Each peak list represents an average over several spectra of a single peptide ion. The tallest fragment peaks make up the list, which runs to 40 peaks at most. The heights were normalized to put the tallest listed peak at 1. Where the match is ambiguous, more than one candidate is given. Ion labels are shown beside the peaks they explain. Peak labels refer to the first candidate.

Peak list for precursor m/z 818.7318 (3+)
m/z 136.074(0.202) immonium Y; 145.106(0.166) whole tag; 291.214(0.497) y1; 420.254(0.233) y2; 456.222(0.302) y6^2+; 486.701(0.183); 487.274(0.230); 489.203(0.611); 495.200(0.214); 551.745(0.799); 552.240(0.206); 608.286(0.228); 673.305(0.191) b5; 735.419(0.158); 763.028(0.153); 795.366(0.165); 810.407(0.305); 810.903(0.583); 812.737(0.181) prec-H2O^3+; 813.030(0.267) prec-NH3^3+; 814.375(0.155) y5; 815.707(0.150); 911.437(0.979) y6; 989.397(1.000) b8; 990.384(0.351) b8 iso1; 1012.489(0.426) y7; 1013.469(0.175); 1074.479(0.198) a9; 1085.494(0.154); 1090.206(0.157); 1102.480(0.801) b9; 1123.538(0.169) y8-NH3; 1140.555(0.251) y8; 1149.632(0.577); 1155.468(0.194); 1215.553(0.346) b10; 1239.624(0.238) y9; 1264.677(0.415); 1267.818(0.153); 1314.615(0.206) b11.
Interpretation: (itraq4)-ANNNDSDNIIVQTPC(cam)AYEK(itraq4) (near certain)
Molecular formula: C97[13C]6H164N28[15N]2O37S; Order not fixed by the main ion series: A1-D5, S6-N8, C15-Y17

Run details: The sample was obtained from Plasmodium falciparum. These are HCD spectra.